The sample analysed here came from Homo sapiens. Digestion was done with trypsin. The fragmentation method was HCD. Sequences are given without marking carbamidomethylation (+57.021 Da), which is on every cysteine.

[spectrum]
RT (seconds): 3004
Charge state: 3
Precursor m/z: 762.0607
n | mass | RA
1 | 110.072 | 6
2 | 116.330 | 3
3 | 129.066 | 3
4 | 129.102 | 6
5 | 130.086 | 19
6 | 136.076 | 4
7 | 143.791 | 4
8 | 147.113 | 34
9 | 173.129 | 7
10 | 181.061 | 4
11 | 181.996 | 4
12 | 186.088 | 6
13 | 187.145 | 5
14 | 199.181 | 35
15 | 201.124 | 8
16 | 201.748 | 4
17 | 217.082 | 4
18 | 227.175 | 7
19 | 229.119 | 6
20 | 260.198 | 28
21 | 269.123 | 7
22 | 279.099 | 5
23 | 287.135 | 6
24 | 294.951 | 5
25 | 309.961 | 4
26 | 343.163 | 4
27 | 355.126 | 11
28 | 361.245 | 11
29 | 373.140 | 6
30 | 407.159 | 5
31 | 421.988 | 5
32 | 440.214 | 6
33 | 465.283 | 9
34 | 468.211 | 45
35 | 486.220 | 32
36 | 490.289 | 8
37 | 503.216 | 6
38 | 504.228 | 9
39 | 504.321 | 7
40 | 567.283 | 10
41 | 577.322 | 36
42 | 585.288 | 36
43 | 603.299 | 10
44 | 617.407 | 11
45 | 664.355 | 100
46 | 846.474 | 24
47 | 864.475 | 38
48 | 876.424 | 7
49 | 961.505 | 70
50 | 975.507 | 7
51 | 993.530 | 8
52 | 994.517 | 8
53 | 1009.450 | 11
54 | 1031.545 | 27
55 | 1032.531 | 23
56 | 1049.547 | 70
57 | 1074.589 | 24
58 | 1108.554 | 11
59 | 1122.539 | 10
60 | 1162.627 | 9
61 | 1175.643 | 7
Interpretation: ESSSLVQYDLIGQTVSSETIK
Match probability: 0.99
Close rivals: -
Modifications: none; Chemical formula: C98H162N24O38; Protein: Gamma-aminobutyric acid receptor subunit alpha-4 (GABRA4, P48169); Organism: Homo sapiens; Precursor neutral mass: 2283.160 Da
Peak labels: 129.102 [y1-H2O+], 130.086 [y1-NH3+], 136.076 [imm Y], 147.113 [y1+], 173.129 [int(SL-CO)], 186.088 [int(GQ)], 199.181 [int(LI-CO)], 201.124 [int(SL)], 217.082 [b2+], 227.175 [int(LI)], 229.119 [int(DL)], 260.198 [y2+], 269.123 [int(GQT-H2O)], 279.099 [int(YD)], 287.135 [int(GQT)], 361.245 [y3+], 373.140 [b4-H2O+], 407.159 [int(QYD)], 486.220 [b5-H2O+], 490.289 [y4+], 504.228 [b5+], 577.322 [y5+], 585.288 [b6-H2O+], 603.299 [b6+], 664.355 [y6+], 846.474 [y8-H2O+], 864.475 [y8+], 876.424 [b8-H2O+], 975.507 [y9-NH3+], 1009.450 [b9+], 1031.545 [y10-H2O+], 1032.531 [y10-NH3+], 1049.547 [y10+], 1122.539 [b10+], 1162.627 [y11+]